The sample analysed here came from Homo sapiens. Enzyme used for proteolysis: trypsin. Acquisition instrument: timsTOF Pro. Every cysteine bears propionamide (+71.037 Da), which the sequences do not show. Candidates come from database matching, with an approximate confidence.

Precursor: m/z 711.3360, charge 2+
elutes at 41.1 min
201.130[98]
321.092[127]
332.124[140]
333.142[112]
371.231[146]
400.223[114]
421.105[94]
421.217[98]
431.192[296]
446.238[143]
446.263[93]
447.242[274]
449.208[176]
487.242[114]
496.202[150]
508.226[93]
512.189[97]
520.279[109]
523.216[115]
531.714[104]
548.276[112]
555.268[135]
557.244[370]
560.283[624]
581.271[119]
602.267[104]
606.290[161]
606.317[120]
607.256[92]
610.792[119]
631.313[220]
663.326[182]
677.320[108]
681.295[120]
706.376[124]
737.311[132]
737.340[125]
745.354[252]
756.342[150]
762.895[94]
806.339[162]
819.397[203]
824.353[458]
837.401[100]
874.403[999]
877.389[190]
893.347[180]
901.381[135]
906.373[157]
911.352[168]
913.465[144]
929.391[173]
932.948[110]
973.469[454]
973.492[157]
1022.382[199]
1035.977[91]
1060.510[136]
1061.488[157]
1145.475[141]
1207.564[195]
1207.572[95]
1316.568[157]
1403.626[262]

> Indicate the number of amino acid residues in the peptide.
Number of residues: 13.

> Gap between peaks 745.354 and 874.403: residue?
Subtraction gives 129.049, which matches the residue mass of glutamate (E) (129.043).

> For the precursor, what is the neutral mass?
Applying (m/z − 1.00728) × 2 yields 1420.657 Da.

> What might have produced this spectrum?
* VDFSVENANPSSR	almost certain

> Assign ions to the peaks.
b4-H2O at 431.192 | y4 at 446.238 | b4 at 449.208 | y9 2+ at 487.242 | a5 at 520.279 | b5 at 548.276 | y5 at 560.283 | y6 at 631.313 | b6 at 677.320 | y7 at 745.354 | y8 at 874.403 | y9 at 973.469 | y10 at 1060.510 | y11 at 1207.572